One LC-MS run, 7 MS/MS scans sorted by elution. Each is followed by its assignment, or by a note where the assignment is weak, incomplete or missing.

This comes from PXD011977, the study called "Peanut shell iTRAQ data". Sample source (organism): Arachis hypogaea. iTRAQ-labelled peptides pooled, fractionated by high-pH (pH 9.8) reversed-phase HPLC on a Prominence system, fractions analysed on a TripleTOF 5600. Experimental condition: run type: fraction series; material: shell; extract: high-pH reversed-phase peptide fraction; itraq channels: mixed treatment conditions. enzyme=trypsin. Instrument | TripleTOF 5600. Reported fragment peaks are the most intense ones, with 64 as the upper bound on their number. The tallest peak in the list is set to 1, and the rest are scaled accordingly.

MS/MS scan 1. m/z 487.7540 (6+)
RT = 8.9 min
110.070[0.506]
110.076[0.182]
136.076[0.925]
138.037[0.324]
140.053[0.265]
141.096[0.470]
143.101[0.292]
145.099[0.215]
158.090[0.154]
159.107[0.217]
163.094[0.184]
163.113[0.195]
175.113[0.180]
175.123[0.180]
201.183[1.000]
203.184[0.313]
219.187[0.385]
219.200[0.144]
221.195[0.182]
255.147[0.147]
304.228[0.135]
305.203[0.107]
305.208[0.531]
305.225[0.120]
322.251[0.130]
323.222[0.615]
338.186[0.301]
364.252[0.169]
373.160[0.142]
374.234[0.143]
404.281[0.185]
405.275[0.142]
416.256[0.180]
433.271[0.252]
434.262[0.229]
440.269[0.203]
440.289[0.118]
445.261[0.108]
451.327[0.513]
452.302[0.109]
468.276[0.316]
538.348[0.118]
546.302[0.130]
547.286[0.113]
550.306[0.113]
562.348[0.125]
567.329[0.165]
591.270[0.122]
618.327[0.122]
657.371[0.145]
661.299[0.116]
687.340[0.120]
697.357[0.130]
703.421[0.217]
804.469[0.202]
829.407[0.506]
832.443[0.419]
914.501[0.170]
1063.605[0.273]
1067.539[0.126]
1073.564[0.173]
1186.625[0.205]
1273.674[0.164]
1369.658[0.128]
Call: no confident match

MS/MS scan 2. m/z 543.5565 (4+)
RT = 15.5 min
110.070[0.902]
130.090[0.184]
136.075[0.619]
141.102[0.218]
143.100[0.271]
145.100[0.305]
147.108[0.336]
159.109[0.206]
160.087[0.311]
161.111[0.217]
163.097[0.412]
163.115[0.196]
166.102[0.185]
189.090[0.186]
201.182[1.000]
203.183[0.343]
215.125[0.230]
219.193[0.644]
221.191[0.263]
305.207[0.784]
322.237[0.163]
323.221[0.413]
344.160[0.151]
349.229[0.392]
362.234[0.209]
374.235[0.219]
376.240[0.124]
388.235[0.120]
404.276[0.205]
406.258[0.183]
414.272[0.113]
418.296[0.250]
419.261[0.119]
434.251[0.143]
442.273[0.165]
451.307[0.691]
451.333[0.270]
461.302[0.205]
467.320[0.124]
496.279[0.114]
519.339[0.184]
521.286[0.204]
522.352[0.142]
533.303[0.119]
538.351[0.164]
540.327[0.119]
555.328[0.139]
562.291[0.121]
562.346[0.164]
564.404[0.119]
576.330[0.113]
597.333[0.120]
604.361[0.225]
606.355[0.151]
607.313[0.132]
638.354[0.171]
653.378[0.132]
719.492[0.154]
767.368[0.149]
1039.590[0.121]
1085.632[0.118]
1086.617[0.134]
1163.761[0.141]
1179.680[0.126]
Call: unknown

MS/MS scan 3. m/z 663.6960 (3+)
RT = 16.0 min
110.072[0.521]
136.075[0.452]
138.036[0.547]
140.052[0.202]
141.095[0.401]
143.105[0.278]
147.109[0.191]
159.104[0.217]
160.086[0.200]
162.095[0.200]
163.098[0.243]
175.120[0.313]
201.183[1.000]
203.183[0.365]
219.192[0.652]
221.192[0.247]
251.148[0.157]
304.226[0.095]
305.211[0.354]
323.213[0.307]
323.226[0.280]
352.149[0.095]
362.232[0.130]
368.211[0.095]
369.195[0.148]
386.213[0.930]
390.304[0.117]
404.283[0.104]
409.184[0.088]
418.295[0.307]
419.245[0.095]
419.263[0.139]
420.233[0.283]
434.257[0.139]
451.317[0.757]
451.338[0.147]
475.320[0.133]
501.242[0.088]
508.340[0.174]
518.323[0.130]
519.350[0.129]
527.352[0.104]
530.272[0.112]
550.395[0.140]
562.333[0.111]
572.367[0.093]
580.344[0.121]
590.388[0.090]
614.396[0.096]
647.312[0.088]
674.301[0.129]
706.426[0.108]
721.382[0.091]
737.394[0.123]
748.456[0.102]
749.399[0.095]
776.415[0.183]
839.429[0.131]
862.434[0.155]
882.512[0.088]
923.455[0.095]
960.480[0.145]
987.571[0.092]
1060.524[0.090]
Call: (+304.21)-NPTDEVFSGSTVK(+304.21)
Estimated confidence: toss-up
Explained peaks:
110.072[0.521] = none
136.075[0.452] = none
138.036[0.547] = none
140.052[0.202] = none
141.095[0.401] = none
143.105[0.278] = none
147.109[0.191] = none
159.104[0.217] = none
160.086[0.200] = none
162.095[0.200] = none
163.098[0.243] = none
175.120[0.313] = none
201.183[1.000] = none
203.183[0.365] = none
219.192[0.652] = none
221.192[0.247] = none
251.148[0.157] = none
304.226[0.095] = none
305.211[0.354] = intact tag
323.213[0.307] = none
323.226[0.280] = none
352.149[0.095] = none
362.232[0.130] = none
368.211[0.095] = none
369.195[0.148] = none
386.213[0.930] = none
390.304[0.117] = none
404.283[0.104] = none
409.184[0.088] = none
418.295[0.307] = none
419.245[0.095] = none
419.263[0.139] = b1
420.233[0.283] = none
434.257[0.139] = none
451.317[0.757] = y1
451.338[0.147] = none
475.320[0.133] = none
501.242[0.088] = none
508.340[0.174] = none
518.323[0.130] = none
519.350[0.129] = none
527.352[0.104] = none
530.272[0.112] = none
550.395[0.140] = y2
562.333[0.111] = none
572.367[0.093] = none
580.344[0.121] = none
590.388[0.090] = none
614.396[0.096] = none
647.312[0.088] = none
674.301[0.129] = none
706.426[0.108] = none
721.382[0.091] = none
737.394[0.123] = y11++
748.456[0.102] = none
749.399[0.095] = none
776.415[0.183] = none
839.429[0.131] = none
862.434[0.155] = none
882.512[0.088] = y6
923.455[0.095] = none
960.480[0.145] = b6
987.571[0.092] = none
1060.524[0.090] = none

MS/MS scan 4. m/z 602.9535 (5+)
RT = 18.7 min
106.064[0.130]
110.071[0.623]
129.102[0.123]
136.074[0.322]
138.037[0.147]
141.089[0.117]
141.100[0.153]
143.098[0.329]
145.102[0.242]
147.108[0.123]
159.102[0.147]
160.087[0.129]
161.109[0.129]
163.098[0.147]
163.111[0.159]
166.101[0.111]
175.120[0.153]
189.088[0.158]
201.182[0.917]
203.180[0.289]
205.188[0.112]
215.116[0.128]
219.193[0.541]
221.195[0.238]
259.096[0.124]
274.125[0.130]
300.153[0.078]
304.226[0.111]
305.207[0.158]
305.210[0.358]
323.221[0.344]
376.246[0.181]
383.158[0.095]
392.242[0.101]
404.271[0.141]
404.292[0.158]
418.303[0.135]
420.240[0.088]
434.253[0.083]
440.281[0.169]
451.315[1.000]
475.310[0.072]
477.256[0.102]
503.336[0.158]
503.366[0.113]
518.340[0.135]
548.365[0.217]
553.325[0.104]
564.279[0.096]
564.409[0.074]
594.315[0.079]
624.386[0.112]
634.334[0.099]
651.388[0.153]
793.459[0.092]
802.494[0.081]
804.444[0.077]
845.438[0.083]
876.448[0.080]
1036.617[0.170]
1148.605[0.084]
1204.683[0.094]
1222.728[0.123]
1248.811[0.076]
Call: unidentified

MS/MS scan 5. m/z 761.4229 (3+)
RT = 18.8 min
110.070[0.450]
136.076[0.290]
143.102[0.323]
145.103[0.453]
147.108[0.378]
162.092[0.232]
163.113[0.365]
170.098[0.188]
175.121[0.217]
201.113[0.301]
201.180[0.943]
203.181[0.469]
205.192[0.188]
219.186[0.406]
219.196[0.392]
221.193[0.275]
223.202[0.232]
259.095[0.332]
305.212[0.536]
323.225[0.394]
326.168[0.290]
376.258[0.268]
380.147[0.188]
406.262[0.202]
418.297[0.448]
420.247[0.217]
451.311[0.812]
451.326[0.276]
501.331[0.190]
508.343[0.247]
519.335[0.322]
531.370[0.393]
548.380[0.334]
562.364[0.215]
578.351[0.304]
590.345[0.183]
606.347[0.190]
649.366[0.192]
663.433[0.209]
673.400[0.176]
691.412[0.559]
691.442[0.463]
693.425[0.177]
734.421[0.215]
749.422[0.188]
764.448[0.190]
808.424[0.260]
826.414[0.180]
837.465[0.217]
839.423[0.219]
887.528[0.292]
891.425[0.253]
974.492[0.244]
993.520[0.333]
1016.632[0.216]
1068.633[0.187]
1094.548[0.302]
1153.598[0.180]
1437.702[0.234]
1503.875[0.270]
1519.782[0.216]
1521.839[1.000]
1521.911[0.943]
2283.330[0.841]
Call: (+304.21)-TTALPVEISTQEQEK(+304.21)
Estimated confidence: toss-up
Explained peaks:
110.070[0.450] = none
136.076[0.290] = none
143.102[0.323] = none
145.103[0.453] = none
147.108[0.378] = none
162.092[0.232] = none
163.113[0.365] = none
170.098[0.188] = none
175.121[0.217] = none
201.113[0.301] = none
201.180[0.943] = none
203.181[0.469] = none
205.192[0.188] = none
219.186[0.406] = none
219.196[0.392] = none
221.193[0.275] = none
223.202[0.232] = none
259.095[0.332] = none
305.212[0.536] = intact tag
323.225[0.394] = none
326.168[0.290] = none
376.258[0.268] = none
380.147[0.188] = none
406.262[0.202] = b1
418.297[0.448] = none
420.247[0.217] = none
451.311[0.812] = y1
451.326[0.276] = none
501.331[0.190] = none
508.343[0.247] = none
519.335[0.322] = none
531.370[0.393] = none
548.380[0.334] = none
562.364[0.215] = none
578.351[0.304] = b3
590.345[0.183] = none
606.347[0.190] = none
649.366[0.192] = none
663.433[0.209] = a4
673.400[0.176] = none
691.412[0.559] = none
691.442[0.463] = b4
693.425[0.177] = none
734.421[0.215] = none
749.422[0.188] = none
764.448[0.190] = none
808.424[0.260] = none
826.414[0.180] = none
837.465[0.217] = y4
839.423[0.219] = none
887.528[0.292] = none
891.425[0.253] = none
974.492[0.244] = none
993.520[0.333] = none
1016.632[0.216] = none
1068.633[0.187] = none
1094.548[0.302] = none
1153.598[0.180] = y7
1437.702[0.234] = none
1503.875[0.270] = none
1519.782[0.216] = none
1521.839[1.000] = none
1521.911[0.943] = none
2283.330[0.841] = none

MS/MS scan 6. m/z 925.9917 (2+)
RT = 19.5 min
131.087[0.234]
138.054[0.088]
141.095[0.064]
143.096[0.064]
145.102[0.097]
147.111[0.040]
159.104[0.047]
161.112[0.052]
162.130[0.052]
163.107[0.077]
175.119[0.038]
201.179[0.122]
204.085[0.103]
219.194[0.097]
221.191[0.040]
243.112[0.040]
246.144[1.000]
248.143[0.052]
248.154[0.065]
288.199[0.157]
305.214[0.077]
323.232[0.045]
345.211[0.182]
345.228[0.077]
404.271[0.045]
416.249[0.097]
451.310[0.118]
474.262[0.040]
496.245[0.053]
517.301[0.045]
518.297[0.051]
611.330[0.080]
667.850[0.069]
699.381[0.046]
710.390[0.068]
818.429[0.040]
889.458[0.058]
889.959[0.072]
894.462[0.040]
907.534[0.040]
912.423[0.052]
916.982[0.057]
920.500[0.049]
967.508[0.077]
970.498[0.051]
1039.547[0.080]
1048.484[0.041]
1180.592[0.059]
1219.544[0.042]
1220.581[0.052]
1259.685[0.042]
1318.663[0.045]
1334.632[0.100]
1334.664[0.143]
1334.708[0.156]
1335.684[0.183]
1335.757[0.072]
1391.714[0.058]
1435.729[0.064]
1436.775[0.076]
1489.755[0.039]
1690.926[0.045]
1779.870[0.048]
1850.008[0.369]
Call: unknown

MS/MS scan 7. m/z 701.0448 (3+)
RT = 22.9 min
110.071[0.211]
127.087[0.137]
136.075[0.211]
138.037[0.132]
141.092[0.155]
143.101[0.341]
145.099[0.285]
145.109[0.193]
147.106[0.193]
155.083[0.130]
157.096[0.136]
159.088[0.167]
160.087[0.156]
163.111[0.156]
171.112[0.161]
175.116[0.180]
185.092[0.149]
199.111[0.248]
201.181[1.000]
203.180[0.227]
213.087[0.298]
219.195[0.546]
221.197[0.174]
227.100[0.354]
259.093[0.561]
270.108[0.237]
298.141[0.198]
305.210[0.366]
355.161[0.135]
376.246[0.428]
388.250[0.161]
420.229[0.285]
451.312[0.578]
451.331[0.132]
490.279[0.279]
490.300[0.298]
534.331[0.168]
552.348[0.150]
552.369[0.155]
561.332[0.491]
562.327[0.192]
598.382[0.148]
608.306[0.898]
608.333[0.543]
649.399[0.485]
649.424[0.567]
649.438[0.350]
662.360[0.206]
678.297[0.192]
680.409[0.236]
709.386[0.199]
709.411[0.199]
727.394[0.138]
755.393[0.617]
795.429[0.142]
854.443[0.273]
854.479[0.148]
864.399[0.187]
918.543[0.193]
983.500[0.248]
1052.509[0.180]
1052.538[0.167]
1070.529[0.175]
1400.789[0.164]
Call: (+304.21)-TSDFVESLGPDPTK(+304.21)
Estimated confidence: very likely
Explained intensity: 19%
Residues whose order the peaks leave open: T1-F4, L8-D11
Explained peaks:
110.071[0.211] = none
127.087[0.137] = none
136.075[0.211] = none
138.037[0.132] = none
141.092[0.155] = none
143.101[0.341] = none
145.099[0.285] = none
145.109[0.193] = none
147.106[0.193] = none
155.083[0.130] = none
157.096[0.136] = none
159.088[0.167] = none
160.087[0.156] = none
163.111[0.156] = none
171.112[0.161] = none
175.116[0.180] = none
185.092[0.149] = none
199.111[0.248] = none
201.181[1.000] = none
203.180[0.227] = none
213.087[0.298] = none
219.195[0.546] = none
221.197[0.174] = none
227.100[0.354] = none
259.093[0.561] = none
270.108[0.237] = none
298.141[0.198] = none
305.210[0.366] = intact tag
355.161[0.135] = none
376.246[0.428] = none
388.250[0.161] = none
420.229[0.285] = none
451.312[0.578] = y1
451.331[0.132] = none
490.279[0.279] = none
490.300[0.298] = none
534.331[0.168] = none
552.348[0.150] = none
552.369[0.155] = y2
561.332[0.491] = none
562.327[0.192] = none
598.382[0.148] = none
608.306[0.898] = none
608.333[0.543] = none
649.399[0.485] = none
649.424[0.567] = y3
649.438[0.350] = none
662.360[0.206] = none
678.297[0.192] = none
680.409[0.236] = none
709.386[0.199] = none
709.411[0.199] = none
727.394[0.138] = a4
755.393[0.617] = b4
795.429[0.142] = none
854.443[0.273] = b5
854.479[0.148] = none
864.399[0.187] = none
918.543[0.193] = none
983.500[0.248] = b6
1052.509[0.180] = b7-H2O
1052.538[0.167] = none
1070.529[0.175] = b7
1400.789[0.164] = none